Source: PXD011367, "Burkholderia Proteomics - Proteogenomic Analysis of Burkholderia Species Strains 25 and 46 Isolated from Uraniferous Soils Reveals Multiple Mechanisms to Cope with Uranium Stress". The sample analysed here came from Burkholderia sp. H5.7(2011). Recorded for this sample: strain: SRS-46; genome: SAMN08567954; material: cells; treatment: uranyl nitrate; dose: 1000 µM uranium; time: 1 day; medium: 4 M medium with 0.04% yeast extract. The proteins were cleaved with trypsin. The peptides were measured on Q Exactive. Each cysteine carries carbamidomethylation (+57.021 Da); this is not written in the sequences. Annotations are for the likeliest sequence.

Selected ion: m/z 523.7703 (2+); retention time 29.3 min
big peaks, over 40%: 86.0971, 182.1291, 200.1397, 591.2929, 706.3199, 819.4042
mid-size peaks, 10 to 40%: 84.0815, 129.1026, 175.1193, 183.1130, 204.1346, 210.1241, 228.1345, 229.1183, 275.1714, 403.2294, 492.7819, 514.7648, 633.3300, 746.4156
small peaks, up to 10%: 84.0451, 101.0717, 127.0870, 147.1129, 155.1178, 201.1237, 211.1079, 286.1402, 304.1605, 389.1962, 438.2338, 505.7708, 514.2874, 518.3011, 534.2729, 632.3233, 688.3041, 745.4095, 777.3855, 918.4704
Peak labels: 175.12 y(1) +R | 304.16 y(2) +E | 403.23 y(3) +V | 534.27 y(4) +M | 591.29 y(5) +G | 706.32 y(6) +D | 819.40 y(7) +I | 918.47 y(8) +V | 228.13 b(2) +QV | 688.30 y(6)-H2O | 210.12 b(2)-H2O | 211.11 b(2)-NH3 | 438.23 b(4)-H2O | 101.07 a(1) | 200.14 a(2) | 514.76 p-H2O++ | 201.12 internal-ID-CO | 229.12 internal-ID | 286.14 internal-IDG | 84.05 immonium E-H2O | 86.10 immonium L/I
Best match: QVIDGMVER
Match confidence: confident, 99%
Chemical formula: C43H75N13O15S; Calculated mass: 1045.5226 Da; Share of listed intensity explained: 70%; Bonds covered: 8 of 8; Observed mass: 1045.526 Da; Order not fixed by the main ion series: none